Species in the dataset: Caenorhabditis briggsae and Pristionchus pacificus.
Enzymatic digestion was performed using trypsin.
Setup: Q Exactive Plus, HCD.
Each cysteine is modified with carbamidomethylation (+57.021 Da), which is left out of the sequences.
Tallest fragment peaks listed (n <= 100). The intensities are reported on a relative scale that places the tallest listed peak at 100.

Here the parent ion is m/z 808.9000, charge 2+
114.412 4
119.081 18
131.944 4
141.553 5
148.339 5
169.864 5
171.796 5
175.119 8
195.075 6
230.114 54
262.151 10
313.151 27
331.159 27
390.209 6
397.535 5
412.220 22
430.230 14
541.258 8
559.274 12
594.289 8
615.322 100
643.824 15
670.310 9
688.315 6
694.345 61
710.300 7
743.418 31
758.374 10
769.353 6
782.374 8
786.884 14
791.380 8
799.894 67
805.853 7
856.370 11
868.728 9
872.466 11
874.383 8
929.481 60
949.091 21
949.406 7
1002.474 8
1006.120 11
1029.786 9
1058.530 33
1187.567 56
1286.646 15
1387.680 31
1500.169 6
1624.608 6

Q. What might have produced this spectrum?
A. {"TQTVEEGEKPQQSR": "99%"}

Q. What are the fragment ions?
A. y1 (175.119), b2 (230.114), y2 (262.151), b3-H2O (313.151), b3 (331.159), y3 (390.209), b4-H2O (412.220), b4 (430.230), b5-H2O (541.258), b5 (559.274), y10^2 (594.289), y5 (615.322), y11^2 (643.824), b6-H2O (670.310), b6 (688.315), y12^2 (694.345), y6 (743.418), y13^2 (758.374), parent-H2O^2 (799.894), b8-H2O (856.370), y7 (872.466), b8 (874.383), y8 (929.481), b9 (1002.474), y9 (1058.530), y10 (1187.567), y11 (1286.646), y12 (1387.680)

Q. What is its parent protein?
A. Fibronectin type-III domain-containing protein (WBGene00107389, A0A8R1UDF7, Pristionchus pacificus), residues 2874 to 2887.

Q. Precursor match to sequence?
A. Theory gives m/z 808.8974; the error is then +3.3 ppm.